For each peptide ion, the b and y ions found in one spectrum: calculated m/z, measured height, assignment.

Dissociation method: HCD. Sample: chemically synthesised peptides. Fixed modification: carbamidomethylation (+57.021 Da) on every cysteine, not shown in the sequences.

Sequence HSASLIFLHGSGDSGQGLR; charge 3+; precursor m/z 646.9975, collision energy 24
    1183.581:50 [y12]
    1070.497:297 [y11]
    933.438:950 [y10]
    901.463:999 [y18²⁺]
    876.417:214 [y9]
    869.488:437 [b8]
    857.947:787 [y17²⁺]
    826.395:25 [b17²⁺]
    822.429:226 [y16²⁺]
    797.884:47 [b16²⁺]
    789.385:193 [y8]
    778.913:48 [y15²⁺]
    756.404:279 [b7]
    733.855:27 [b15²⁺]
    732.363:65 [y7]
    722.371:85 [y14²⁺]
    665.829:162 [y13²⁺]
    661.828:238 [b13²⁺]
    617.337:300 [y6]
    609.336:214 [b6]
    604.315:40 [b12²⁺]
    592.294:155 [y12²⁺]
    575.804:179 [b11²⁺]
    535.752:874 [y11²⁺]
    532.288:304 [b10²⁺]
    530.305:39 [y5]
    503.777:652 [b9²⁺]
    496.251:38 [b5]
    383.167:27 [b4]
    378.706:91 [b7²⁺]
    296.135:85 [b3]
    225.098:480 [b2]
    175.119:80 [y1]

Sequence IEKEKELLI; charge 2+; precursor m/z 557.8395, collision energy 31
    1001.588:220 [y8]
    983.577:327 [b8]
    872.545:659 [y7]
    870.493:999 [b7]
    757.409:340 [b6]
    744.450:183 [y6]
    628.366:298 [b5]
    615.408:109 [y5]
    501.298:168 [y8²⁺]
    500.271:202 [b4]
    492.292:466 [b8²⁺]
    436.776:264 [y7²⁺]
    435.750:207 [b7²⁺]
    371.229:146 [b3]
    245.186:331 [y2]
    243.134:478 [b2]
    132.102:355 [y1]

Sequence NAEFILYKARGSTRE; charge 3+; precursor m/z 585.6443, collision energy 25
    820.941:95 [y14²⁺]
    785.423:994 [y13²⁺]
    726.386:7 [b13²⁺]
    720.902:999 [y12²⁺]
    688.366:14 [b6]
    647.367:617 [y11²⁺]
    603.835:19 [b10²⁺]
    590.825:620 [y10²⁺]
    575.282:57 [b5]
    549.263:21 [y5]
    534.283:267 [y9²⁺]
    492.241:3 [y4]
    462.198:141 [b4]
    452.752:90 [y8²⁺]
    388.704:73 [y7²⁺]
    353.186:17 [y6²⁺]
    315.130:465 [b3]
    186.087:749 [b2]
    148.060:13 [y1]

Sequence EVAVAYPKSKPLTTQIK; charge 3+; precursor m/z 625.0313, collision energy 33
    1240.762:221 [y11]
    822.988:801 [y15²⁺]
    800.488:361 [y7]
    787.469:310 [y14²⁺]
    737.935:827 [y13²⁺]
    703.435:134 [y6]
    702.417:332 [y12²⁺]
    620.885:999 [y11²⁺]
    400.747:190 [y7²⁺]
    300.155:193 [b3]
    260.197:263 [y2]
    229.118:275 [b2]
    147.113:426 [y1]

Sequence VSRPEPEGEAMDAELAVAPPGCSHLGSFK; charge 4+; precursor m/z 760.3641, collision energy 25
    1498.648:23 [b14]
    1369.605:15 [b13]
    1298.568:24 [b12]
    1257.604:28 [y12]
    1186.567:128 [y11]
    1183.541:23 [b11]
    1089.515:71 [y10]
    1052.504:52 [b21²⁺]
    1052.501:52 [b10]
    1029.493:13 [y20²⁺]
    993.974:25 [y19²⁺]
    992.462:8 [y9]
    981.464:44 [b9]
    928.454:44 [y18²⁺]
    926.941:49 [b18²⁺]
    891.422:39 [b17²⁺]
    870.941:27 [y17²⁺]
    852.421:18 [b8]
    841.888:127 [b16²⁺]
    835.422:46 [y16²⁺]
    806.370:128 [b15²⁺]
    795.400:60 [b7]
    775.410:4 [y7]
    770.901:96 [y15²⁺]
    749.828:199 [b14²⁺]
    714.359:215 [y14²⁺]
    688.378:4 [y6]
    685.306:91 [b13²⁺]
    678.840:150 [y13²⁺]
    666.357:9 [b6]
    649.788:85 [b12²⁺]
    629.306:284 [y12²⁺]
    593.787:999 [y11²⁺]
    592.274:30 [b11²⁺]
    569.304:34 [b5]
    551.319:10 [y5]
    545.261:42 [y10²⁺]
    526.754:60 [b10²⁺]
    514.270:5 [y15³⁺]
    491.235:39 [b9²⁺]
    438.235:12 [y4]
    426.714:6 [b8²⁺]
    398.203:7 [b7²⁺]
    396.194:6 [y11³⁺]
    381.213:4 [y3]
    343.209:16 [b3]
    333.682:8 [b6²⁺]
    294.181:6 [y2]
    187.108:4 [b2]
    147.113:7 [y1]

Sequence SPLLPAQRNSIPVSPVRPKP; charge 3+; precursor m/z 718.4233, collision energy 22
    1177.669:193 [b11]
    1064.585:24 [b10]
    985.089:30 [y18²⁺]
    976.594:500 [y9]
    928.547:94 [y17²⁺]
    879.541:26 [y8]
    872.005:999 [y16²⁺]
    823.478:22 [y15²⁺]
    780.473:78 [y7]
    730.915:63 [b14²⁺]
    723.931:16 [y13²⁺]
    693.441:55 [y6]
    687.399:67 [b13²⁺]
    637.864:28 [b12²⁺]
    589.338:576 [b11²⁺]
    545.343:17 [y10²⁺]
    532.796:154 [b10²⁺]
    488.801:577 [y9²⁺]
    411.260:341 [b4]
    390.740:14 [y7²⁺]
    347.224:12 [y6²⁺]
    298.176:207 [b3]
    185.092:26 [b2]
    116.071:64 [y1]

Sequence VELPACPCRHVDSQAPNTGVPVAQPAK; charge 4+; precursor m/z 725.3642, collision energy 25
    1720.789:7 [b15]
    1434.662:3 [b12]
    1319.635:4 [b11]
    1095.015:157 [b20²⁺]
    1045.481:255 [b19²⁺]
    1016.970:15 [b18²⁺]
    966.446:54 [b17²⁺]
    909.425:7 [b16²⁺]
    862.085:4 [b24³⁺]
    860.898:201 [b15²⁺]
    825.380:24 [b14²⁺]
    809.488:17 [y8]
    761.350:4 [b13²⁺]
    730.346:9 [b20³⁺]
    717.834:9 [b12²⁺]
    710.420:999 [y7]
    697.323:48 [b19³⁺]
    678.316:50 [b18³⁺]
    670.323:8 [b6]
    660.321:6 [b11²⁺]
    644.633:16 [b17³⁺]
    613.367:44 [y6]
    610.787:4 [b10²⁺]
    606.619:10 [b16³⁺]
    589.830:16 [y12²⁺]
    574.268:10 [b15³⁺]
    514.298:79 [y5]
    443.261:7 [y4]
    405.248:12 [y8²⁺]
    355.713:779 [y7²⁺]
    342.202:37 [b3]
    315.203:72 [y3]
    229.118:98 [b2]
    218.150:3 [y2]
    147.113:12 [y1]

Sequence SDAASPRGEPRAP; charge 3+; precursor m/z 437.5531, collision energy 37
    626.326:179 [y6]
    612.310:295 [y12²⁺]
    598.294:112 [b12²⁺]
    569.304:21 [y5]
    554.797:999 [y11²⁺]
    519.278:580 [y10²⁺]
    483.759:408 [y9²⁺]
    440.262:826 [y4]
    391.717:32 [y7²⁺]
    343.209:81 [y3]
    274.103:123 [b3]
    203.066:520 [b2]
    187.108:104 [y2]
    116.071:276 [y1]

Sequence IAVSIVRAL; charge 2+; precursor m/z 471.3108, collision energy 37
    828.530:461 [y8]
    810.520:18 [b8]
    757.493:674 [y7]
    739.482:30 [b7]
    658.425:999 [y6]
    571.393:231 [y5]
    458.309:261 [y4]
    371.229:27 [b4]
    359.240:70 [y3]
    284.197:16 [b3]
    203.139:13 [y2]
    185.128:519 [b2]
    132.102:28 [y1]

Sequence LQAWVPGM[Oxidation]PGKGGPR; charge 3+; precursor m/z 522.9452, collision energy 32
    1068.562:16 [y11]
    969.493:356 [y10]
    872.441:41 [y9]
    815.419:13 [y8]
    727.372:10 [y14²⁺]
    668.384:261 [y7]
    663.343:87 [y13²⁺]
    627.824:36 [y12²⁺]
    598.335:11 [b5]
    571.331:16 [y6]
    534.785:201 [y11²⁺]
    514.310:9 [y5]
    499.266:25 [b4]
    485.250:999 [y10²⁺]
    436.724:52 [y9²⁺]
    408.213:47 [y8²⁺]
    386.215:39 [y4]
    334.696:37 [y7²⁺]
    329.193:11 [y3]
    313.187:110 [b3]
    272.172:12 [y2]
    242.150:315 [b2]
    175.119:17 [y1]

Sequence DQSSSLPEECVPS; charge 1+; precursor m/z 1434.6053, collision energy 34
    1232.510:95 [b11]
    1133.442:66 [b10]
    973.411:98 [b9]
    930.424:68 [y8]
    844.368:66 [b8]
    817.340:861 [y7]
    618.273:629 [b6]
    505.189:236 [b5]
    418.157:87 [b4]
    331.125:378 [b3]
    302.171:109 [y3]
    244.093:999 [b2]
    203.103:444 [y2]

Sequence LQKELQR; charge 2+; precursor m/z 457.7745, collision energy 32
    801.458:104 [y6]
    673.399:999 [y5]
    545.304:434 [y4]
    499.287:37 [b4]
    416.262:156 [y3]
    401.233:72 [y6²⁺]
    337.203:119 [y5²⁺]
    303.178:59 [y2]
    242.150:207 [b2]
    175.119:193 [y1]